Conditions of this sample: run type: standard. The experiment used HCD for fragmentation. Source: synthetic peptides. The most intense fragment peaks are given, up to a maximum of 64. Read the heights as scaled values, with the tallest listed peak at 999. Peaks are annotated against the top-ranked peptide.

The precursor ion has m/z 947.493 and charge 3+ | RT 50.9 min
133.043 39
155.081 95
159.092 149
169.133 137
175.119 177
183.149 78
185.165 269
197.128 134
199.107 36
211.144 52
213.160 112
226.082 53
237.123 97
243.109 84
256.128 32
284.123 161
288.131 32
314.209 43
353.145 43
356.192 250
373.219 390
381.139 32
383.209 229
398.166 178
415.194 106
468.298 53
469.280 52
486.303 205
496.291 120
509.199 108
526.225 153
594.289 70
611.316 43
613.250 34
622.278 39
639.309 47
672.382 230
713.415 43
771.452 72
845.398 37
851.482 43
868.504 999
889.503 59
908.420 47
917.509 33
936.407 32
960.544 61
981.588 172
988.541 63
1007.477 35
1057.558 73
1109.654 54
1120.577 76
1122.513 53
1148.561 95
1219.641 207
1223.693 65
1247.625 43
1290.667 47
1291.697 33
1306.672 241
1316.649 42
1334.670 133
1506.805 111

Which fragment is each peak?
175.119: y1, 373.219: y3, 486.303: y4, 672.382: y5, 771.452: y6, 868.504: y7, 981.588: y8, 1109.654: y9, 1223.693: y10, 1506.805: y13, 213.160: b2, 314.209: b3, 713.415: b6, 988.541: b9, 1148.561: b10, 1247.625: b11, 1334.670: b12, 356.192: y3-NH3, 468.298: y4-H2O, 469.280: y4-NH3, 851.482: y7-NH3, 1316.649: b12-H2O, 185.165: a2, 960.544: a9, 1120.577: a10, 1219.641: a11, 1306.672: a12, 155.081: internal PG, 169.133: internal PV-CO, 183.149: internal LP-CO, 197.128: internal PV, 199.107: internal PT, 211.144: internal LP, 243.109: internal NQ, 284.123: internal PGE, 383.209: internal PVW, 398.166: internal PGEN, 496.291: internal LPVW, 526.225: internal PGENQ, 639.309: internal PGENQL, 133.043: C(cam) immonium, 159.092: W immonium

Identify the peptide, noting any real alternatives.
1) VITWGRGFAC(cam)VSPGENQLPVWLPTR - 99%

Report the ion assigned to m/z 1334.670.
That's b12 at m/z 1334.670, in other words the first 12 residues (VITWGRGFACVS), charge 1+.